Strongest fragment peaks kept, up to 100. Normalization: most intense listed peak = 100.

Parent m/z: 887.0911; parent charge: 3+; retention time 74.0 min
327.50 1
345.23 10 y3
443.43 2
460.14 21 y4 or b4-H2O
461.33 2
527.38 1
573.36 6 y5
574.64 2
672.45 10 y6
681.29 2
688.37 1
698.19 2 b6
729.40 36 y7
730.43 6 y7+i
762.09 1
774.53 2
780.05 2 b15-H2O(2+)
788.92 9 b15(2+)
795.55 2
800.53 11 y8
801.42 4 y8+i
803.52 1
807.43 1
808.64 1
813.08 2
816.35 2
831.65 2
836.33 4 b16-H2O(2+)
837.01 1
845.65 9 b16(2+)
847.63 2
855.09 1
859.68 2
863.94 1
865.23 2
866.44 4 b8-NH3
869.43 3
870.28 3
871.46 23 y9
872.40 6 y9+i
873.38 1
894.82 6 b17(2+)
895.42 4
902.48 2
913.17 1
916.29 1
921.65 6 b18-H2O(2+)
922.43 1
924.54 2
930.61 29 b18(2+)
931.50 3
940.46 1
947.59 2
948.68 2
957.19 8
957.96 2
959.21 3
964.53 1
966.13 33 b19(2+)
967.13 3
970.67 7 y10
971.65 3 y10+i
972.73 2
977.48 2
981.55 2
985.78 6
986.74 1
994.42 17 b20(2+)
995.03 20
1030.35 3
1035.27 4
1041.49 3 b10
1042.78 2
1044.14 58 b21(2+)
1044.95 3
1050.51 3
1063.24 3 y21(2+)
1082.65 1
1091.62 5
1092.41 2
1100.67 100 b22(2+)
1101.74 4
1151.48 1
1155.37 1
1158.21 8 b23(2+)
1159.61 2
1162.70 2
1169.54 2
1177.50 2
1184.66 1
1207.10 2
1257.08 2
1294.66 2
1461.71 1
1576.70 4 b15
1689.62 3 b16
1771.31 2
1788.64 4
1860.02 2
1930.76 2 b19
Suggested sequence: EANYGYNAGTGAYEDLVAAGVIDPTK (very strong, 99%)
Modifications: none; Error: +2.5 ppm; Bonds covered: 12 of 25; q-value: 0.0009; Neutral mass: 2658.251 Da; Residues whose order the peaks leave open: E1-G5, N7-T10, G11-D15, P24-K26

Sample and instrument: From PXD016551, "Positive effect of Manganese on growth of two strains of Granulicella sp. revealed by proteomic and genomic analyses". The material is from Granulicella sp. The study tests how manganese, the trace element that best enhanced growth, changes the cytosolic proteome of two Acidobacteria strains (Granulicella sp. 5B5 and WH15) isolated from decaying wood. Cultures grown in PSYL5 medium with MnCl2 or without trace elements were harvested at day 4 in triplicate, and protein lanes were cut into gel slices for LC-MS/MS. Recorded for this sample: strain: WH15; genome: CP042596; material: cells (cytosolic protein extract); time: day 4 of growth; medium: PSYL5 medium. The peptides come from proteins digested with trypsin. How were the spectra acquired? On LTQ Orbitrap Velos, using CID. The fragment scans are low resolution (about ±0.5 m/z).